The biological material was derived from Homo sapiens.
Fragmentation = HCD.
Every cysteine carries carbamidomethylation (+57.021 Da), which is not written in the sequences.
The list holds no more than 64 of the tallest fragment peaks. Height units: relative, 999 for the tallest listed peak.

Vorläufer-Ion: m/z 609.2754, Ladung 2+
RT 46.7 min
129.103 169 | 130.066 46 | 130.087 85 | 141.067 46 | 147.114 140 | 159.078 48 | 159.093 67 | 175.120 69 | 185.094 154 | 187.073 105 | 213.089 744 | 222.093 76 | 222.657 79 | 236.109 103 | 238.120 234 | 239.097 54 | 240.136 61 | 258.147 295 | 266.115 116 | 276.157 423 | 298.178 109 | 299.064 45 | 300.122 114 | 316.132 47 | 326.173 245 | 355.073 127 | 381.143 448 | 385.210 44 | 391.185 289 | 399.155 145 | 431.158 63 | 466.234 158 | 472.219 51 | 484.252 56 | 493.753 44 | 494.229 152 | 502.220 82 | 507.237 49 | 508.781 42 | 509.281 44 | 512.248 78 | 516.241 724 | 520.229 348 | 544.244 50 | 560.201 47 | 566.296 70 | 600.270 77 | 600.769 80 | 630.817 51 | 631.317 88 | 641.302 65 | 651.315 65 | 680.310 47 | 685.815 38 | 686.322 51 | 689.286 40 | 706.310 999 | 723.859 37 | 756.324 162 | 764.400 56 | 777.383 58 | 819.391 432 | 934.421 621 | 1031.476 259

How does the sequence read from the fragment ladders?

Precursor neutral mass is 1216.536 Da (m/z 609.2754, charge state 2+).

We read the y series from the C-terminus, starting from water plus a proton (19.018):
y1 147.114: +128.096 = K
y2 276.157: +129.043 = E
y3 391.185: +115.028 = D
y4 520.229: +129.044 = E
y5 706.310: +186.081 = W
y6 819.391: +113.081 = L/I
y7 934.421: +115.030 = D
y8 1031.476: +97.055 = P
Last y ion to whole peptide (MH+): 186.07 = a gap that could be W, or A + D, or E + G

b ions in order from the N-terminus, measured from a proton (1.007):
b 187.073: +186.066 = a gap that could be W, or A + D, or E + G
b 399.155: +212.082 = a gap that could be D + P

Partial sequence: <gap 186.066>PDLWEDEK. Leu and Ile weigh the same, so both are written L.

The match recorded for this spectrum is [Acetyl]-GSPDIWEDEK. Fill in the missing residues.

The gap of 186.066 is [Acetyl]-GS, calculated 186.064.
Total: 1216.525 Da calculated, 1216.536 Da from the precursor.

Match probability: 99%
Marked peaks:
* 147.11 = y1
* 276.16 = y2
* 391.19 = y3
* 520.23 = y4
* 706.31 = y5
* 819.39 = y6
* 934.42 = y7
* 1031.48 = y8
* 516.24 = y8^2+
* 187.07 = b2
* 399.16 = b4
* 129.10 = y1-18
* 130.09 = y1-17
* 258.15 = y2-18
* 502.22 = y4-18
* 689.29 = y5-17
* 507.24 = y8-18^2+
* 266.12 = b3-18
* 381.14 = b4-18
* 494.23 = b5-18
* 680.31 = b6-18
* 159.08 = a2
* 600.27 = precursor-18^2+
* 185.09 = internal-SP
* 213.09 = internal-PD
* 300.12 = internal-SPD
* 316.13 = internal-WE
* 326.17 = internal-PDI
* 431.16 = internal-WED
* 544.24 = internal-DIWE
* 560.20 = internal-WEDE
* 641.30 = internal-PDIWE
* 756.32 = internal-PDIWED
* 159.09 = immonium W
* 600.77 = precursor-18^2+ 13C